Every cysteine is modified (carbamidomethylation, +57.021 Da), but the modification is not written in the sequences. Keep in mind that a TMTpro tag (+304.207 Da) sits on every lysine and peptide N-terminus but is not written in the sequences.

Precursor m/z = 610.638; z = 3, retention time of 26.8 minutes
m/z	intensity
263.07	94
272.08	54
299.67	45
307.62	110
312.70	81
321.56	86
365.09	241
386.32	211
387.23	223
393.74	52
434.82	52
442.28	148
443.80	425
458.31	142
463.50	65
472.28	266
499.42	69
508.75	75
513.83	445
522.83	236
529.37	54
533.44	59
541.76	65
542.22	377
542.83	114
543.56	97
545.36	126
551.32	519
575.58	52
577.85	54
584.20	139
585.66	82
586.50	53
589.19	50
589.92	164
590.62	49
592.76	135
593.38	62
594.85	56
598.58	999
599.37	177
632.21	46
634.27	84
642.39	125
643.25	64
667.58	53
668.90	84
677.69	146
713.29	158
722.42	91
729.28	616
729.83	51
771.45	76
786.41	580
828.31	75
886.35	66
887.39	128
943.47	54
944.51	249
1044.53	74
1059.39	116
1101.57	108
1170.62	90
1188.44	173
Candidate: HTVEN[Deamidated]GTGPSSAPDR
Confidence: confident, 98%
Modified residues: deamidation on N5
Molecular formula: C69[13C]7H121N21[15N]2O29
Intensity explained: 61%
Cleavages seen: 12 of 14
Protein's organism: Mus musculus
Annotation:
y7++	365.09
b4++	386.32
y3	387.23
y8++	393.74
b1	442.28
b5++	443.80
y4	458.31
b6++	472.28
b7-H2O++	513.83
b7++	522.83
b8-H2O++	542.22
y5	545.36
b8++	551.32
y12++	594.85
y6	632.21
b3	642.39
b12++	722.42
y7	729.28
b4	771.45
y8	786.41
b14++	828.31
b5	886.35
y9	887.39
b6	943.47
y10	944.51
b7	1044.53
y11	1059.39
b8	1101.57
y12	1188.44

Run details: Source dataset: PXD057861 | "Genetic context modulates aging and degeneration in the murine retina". The sample material stems from Mus musculus. Sample conditions: material: retina; mixed conditions: nine mouse strains at 4, 12 and 18 months, both sexes, plus pooled carrier channel. Proteolysis was carried out with trypsin. Instrument: Orbitrap Eclipse (fragmentation by CID). Fragments were measured at unit resolution, so match them within 0.5 m/z.